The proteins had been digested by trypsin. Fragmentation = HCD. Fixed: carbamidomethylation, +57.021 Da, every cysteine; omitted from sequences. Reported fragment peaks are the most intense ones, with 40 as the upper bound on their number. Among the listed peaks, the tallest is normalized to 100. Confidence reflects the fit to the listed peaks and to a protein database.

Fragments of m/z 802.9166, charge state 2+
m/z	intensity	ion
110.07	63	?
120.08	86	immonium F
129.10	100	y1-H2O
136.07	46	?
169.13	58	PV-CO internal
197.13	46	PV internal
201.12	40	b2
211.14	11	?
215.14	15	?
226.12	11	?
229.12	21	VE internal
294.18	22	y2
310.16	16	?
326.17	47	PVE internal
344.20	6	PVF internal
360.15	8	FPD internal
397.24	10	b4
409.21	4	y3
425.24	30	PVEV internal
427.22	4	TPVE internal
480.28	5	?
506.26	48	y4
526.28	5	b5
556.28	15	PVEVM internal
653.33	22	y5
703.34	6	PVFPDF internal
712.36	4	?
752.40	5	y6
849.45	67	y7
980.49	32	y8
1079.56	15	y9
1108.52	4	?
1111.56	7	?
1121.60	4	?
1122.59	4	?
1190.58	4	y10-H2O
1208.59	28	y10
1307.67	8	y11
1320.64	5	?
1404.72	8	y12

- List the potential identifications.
  VTPVEVMPVFPDFK
Probability correct: 99%

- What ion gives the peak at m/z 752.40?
  The peak at m/z 752.40 is assigned to y6, which represents the last 6 residues (VFPDFK), charge 1+.

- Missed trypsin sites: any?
  None present.